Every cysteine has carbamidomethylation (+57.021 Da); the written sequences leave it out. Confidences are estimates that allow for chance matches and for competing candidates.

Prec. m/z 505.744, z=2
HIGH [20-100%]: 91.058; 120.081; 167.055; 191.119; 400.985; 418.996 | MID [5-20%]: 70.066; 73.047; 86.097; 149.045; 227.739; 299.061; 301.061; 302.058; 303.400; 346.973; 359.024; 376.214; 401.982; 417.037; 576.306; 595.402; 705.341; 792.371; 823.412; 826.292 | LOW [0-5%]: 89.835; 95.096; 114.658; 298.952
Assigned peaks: 376.214 is y3 +QTK; 576.306 is y5 +AE; 705.341 is y6 +E; 792.371 is y7 +S; 191.119 is a2; 120.081 is imm F
Proposed sequence: AFSEAEQTK - 99%
Formula: C43H67N11O17 | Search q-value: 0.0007 | Protein: eIF5-mimic protein 1 (Bzw2, Q91VK1) | Taxon: Mus musculus | Order not fixed by the main ion series: A1-F2, A5-E6, Q7-K9

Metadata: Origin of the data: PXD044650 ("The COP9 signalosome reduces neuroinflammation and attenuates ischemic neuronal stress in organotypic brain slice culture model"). Material from Mus musculus was analysed. Experimental condition: strain: BV2; material: BV2 microglial cells lysate; time: 6 h. The sample was digested using trypsin. Data acquired on Q Exactive HF.